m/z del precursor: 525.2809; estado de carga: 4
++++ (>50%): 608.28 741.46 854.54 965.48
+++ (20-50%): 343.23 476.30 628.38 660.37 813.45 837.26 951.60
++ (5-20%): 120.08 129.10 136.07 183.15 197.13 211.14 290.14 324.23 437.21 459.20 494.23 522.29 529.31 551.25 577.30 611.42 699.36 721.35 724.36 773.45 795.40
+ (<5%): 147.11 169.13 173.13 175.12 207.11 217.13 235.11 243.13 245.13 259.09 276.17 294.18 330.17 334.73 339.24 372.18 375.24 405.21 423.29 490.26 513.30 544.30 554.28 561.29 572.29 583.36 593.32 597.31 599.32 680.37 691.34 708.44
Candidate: FKVFSADPLKPFIGGGFDR (near certain, 99%)
Modified residues: none
Chemical formula: C101H148N24O25
Calculated mass: 2097.1047 Da
Precursor error: -4.9 ppm
Cleavages seen: 12 of 18
Neutral mass: 2097.094 Da
Order not fixed by the main ion series: F1-K2, F4-A6, P8-K10, P11-F12
Fragment annotation: 120.08 immonium F; 175.12 y1; 276.17 b2; 290.14 y2; 339.24 int. PLK; 375.24 b3; 405.21 int. VFSA; 437.21 y3; 494.23 y4; 551.25 y5; 583.36 int. PLKPF; 608.28 y6; 680.37 b6; 721.35 y7; 795.40 b7; 965.48 y9

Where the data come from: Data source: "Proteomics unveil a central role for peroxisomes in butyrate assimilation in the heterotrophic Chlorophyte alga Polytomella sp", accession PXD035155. The specimen is from Polytomella sp. SAG 198.80. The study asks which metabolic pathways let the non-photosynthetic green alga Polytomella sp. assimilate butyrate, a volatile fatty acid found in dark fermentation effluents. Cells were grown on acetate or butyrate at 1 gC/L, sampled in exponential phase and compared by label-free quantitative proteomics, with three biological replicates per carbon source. Sample details: strain: SAG 198.80; material: cells; medium: HAP medium with acetate (1 gC/L); time: exponential growth phase. Proteolytic enzyme: trypsin. Instrument: Q Exactive HF.